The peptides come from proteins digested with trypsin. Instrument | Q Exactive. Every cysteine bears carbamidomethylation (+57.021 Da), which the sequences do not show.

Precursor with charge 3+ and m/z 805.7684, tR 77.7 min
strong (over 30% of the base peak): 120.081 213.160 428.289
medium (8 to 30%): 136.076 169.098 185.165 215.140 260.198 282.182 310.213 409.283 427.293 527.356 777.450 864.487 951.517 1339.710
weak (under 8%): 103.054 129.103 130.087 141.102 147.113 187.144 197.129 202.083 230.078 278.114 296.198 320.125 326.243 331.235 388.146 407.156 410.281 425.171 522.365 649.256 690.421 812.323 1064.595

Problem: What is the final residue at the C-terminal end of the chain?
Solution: K (lysine).

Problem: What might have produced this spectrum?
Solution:
* VLLTIYNSADNFLSSSYVPALK: very strong

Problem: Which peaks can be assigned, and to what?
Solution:
| m/z | ion |
|---|---|
| 147.11 | y1 +K |
| 260.20 | y2 +L |
| 331.24 | y3 +A |
| 428.29 | y4 +P |
| 527.36 | y5 +V |
| 690.42 | y6 +Y |
| 777.45 | y7 +S |
| 864.49 | y8 +S |
| 951.52 | y9 +S |
| 1064.60 | y10 +L |
| 213.16 | b2 +VL |
| 326.24 | b3 +L |
| 427.29 | b4 +T |
| 129.10 | y1-H2O |
| 130.09 | y1-NH3 |
| 409.28 | b4-H2O |
| 522.37 | b5-H2O |
| 185.17 | a2 |
| 141.10 | internal PA-CO |
| 169.10 | internal PA |
| 187.14 | internal LT-CO |
| 197.13 | internal VP |
| 202.08 | internal NS |
| 215.14 | internal LT |
| 230.08 | internal DN |
| 278.11 | internal YN |
| 282.18 | internal PAL |
| 388.15 | internal NSAD |
| 425.17 | internal SSSY |
| 120.08 | immonium F |
| 136.08 | immonium Y |

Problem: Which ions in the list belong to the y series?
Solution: y1, y2, y3, y4, y5, y6, y7, y8, y9 and y10.

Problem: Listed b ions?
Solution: b2, b3 and b4.

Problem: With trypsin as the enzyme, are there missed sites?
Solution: None present.

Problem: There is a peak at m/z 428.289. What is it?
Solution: m/z: 428.289 | Ion: y4 | Description: the last 4 residues (PALK), charge 1+